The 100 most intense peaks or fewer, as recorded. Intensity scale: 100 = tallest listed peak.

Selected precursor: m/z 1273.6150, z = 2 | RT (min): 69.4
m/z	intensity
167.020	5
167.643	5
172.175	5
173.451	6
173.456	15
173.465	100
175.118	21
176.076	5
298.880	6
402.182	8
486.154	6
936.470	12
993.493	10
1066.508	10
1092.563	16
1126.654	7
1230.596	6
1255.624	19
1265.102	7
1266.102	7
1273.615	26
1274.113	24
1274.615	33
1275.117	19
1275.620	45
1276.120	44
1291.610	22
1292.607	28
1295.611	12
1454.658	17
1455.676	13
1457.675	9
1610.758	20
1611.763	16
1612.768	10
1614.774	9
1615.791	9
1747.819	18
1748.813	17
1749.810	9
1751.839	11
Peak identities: 175.12: y1, 402.18: b4, 936.47: b9, 993.49: b10, 1092.56: b11, 1255.62: b12, 1265.10: precursor-NH3 2+, 1273.62: precursor 2+, 1274.11: precursor 2+ 13C, 1274.62: precursor 2+ 13C2, 1275.12: precursor 2+ 13C3, 1291.61: y11, 1292.61: y11 13C, 1454.66: y12, 1610.76: y14, 1611.76: y14 13C, 1612.77: y14 13C2, 1747.82: y15, 1748.81: y15 13C, 1749.81: y15 13C2
Plausible peptides: {"LAC(+57.02)GIGNIHGVYPEGWTGLNFDR": "probable"}
Chemical formula: C114H168N32O33S; Precursor mass error: -0.7 ppm; Backbone bonds with an ion: 7 of 22; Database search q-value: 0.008

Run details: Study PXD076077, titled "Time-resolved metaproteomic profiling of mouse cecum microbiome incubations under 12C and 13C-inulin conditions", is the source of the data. Digestion enzyme: trypsin. Instrument: Orbitrap Fusion, HCD.